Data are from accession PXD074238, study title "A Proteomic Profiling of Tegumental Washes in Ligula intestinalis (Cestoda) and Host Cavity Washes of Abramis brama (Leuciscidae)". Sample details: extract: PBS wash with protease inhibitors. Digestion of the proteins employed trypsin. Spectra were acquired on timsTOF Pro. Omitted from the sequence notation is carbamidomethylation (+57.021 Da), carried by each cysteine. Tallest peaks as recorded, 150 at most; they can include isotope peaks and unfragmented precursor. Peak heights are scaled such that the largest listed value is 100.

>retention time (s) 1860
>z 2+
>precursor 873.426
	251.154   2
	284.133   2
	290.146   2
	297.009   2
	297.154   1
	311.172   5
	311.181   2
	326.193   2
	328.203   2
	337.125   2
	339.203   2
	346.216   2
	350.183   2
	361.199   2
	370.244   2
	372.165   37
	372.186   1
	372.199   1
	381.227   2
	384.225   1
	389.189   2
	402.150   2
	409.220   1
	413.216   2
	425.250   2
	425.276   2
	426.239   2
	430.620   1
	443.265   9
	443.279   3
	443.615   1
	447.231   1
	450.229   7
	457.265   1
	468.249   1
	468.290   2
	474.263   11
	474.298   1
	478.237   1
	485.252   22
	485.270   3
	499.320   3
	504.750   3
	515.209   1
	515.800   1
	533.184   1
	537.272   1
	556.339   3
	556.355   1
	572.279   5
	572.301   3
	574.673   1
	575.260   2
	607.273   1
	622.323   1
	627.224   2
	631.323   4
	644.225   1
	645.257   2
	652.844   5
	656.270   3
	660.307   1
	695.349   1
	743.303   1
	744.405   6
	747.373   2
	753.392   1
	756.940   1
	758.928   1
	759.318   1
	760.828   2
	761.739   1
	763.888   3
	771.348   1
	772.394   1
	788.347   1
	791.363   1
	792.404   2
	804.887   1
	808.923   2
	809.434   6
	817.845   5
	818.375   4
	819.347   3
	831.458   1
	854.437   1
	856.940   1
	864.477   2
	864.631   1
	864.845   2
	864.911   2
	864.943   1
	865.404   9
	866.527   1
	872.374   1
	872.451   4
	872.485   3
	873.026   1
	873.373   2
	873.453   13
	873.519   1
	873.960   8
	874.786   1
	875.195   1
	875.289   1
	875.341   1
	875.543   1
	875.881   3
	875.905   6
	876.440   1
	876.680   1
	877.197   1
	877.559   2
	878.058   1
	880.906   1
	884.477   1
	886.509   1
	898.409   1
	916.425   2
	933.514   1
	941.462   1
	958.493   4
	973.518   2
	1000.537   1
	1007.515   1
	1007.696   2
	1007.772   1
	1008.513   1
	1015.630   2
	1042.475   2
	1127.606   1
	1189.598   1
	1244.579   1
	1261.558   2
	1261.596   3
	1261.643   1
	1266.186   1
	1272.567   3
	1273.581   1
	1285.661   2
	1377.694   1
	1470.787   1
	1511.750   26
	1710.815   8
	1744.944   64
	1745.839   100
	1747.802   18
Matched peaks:
290.146: y2
372.165: b3
409.220: int. AHLS
474.263: y4
485.252: b4
572.279: b5
747.373: y13-H2O²⁺
788.347: b7
864.911: prec-NH3²⁺
898.409: b8-H2O
916.425: b8
941.462: y8-NH3
958.493: y8
1244.579: y11-NH3
1261.596: y11
1272.567: b11
1273.581: b11+i
1511.750: y13
1745.839: prec
Proposed peptide: YAHLSSEQNEIAIDR
Chance of being right: 0.99
PTMs: none | Calculated monoisotopic mass: 1744.8380 Da | Explained intensity: 40% | Bond coverage: 8 of 14 | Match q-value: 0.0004 | Measured neutral mass: 1744.837 Da